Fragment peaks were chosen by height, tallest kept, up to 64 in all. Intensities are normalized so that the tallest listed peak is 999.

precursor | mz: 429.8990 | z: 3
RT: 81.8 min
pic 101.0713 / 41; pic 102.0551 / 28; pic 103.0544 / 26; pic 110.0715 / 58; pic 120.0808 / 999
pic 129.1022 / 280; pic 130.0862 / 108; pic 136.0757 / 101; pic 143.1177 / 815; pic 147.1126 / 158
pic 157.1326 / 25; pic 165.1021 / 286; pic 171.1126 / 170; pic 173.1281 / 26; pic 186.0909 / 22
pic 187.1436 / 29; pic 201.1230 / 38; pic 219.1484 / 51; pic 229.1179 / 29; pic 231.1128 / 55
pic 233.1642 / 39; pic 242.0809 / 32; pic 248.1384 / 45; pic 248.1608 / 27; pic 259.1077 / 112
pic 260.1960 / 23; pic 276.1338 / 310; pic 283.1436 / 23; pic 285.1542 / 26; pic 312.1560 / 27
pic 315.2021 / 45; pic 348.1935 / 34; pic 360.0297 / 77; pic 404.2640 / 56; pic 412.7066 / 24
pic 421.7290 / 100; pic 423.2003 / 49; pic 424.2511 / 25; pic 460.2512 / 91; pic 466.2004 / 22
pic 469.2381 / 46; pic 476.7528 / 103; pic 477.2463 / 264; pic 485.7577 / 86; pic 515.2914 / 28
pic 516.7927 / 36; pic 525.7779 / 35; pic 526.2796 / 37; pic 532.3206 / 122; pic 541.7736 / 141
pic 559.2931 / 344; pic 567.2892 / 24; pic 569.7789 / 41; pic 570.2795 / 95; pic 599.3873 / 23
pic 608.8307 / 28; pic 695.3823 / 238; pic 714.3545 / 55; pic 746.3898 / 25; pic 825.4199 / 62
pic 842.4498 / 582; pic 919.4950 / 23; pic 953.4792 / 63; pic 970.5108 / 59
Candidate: AVFQFYQRTK - 99%
Modified residues: none
Formula: C61H90N16O15
Error: -1.5 ppm
Intensity explained: 74%
Bonds covered: 9 of 9
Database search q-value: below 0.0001
Protein match: Dual specificity protein phosphatase 23 (DUSP23, Q9BVJ7)
Location: 141-150
Protein's organism: Homo sapiens
Neutral mass: 1286.675 Da
Fragment ions: 147.11 y1, 248.16 y2, 404.26 y3, 532.32 y4, 695.38 y5, 348.19 y5^2, 842.45 y6, 421.73 y6^2, 970.51 y7, 485.76 y7^2, 559.29 y8^2, 608.83 y9^2, 171.11 b2, 129.10 y1-H2O, 130.09 y1-NH3, 515.29 y4-NH3, 825.42 y6-NH3, 953.48 y7-NH3, 476.75 y7-H2O^2, 477.25 y7-NH3^2, 143.12 a2, 248.14 int. FQ-CO, 276.13 int. FQ, 423.20 int. FQF, 101.07 immonium Q, 120.08 immonium F, 136.08 immonium Y

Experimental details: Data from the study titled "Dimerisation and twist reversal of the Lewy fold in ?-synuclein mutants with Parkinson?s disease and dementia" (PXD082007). Sample origin: Homo sapiens. Sample conditions: material: brain; extract: sarkosyl-insoluble fraction; clinical group: Parkinson's disease; method: label-free LC-MS/MS, Q Exactive Plus. Digestion protease: trypsin. Fragmentation technique: HCD.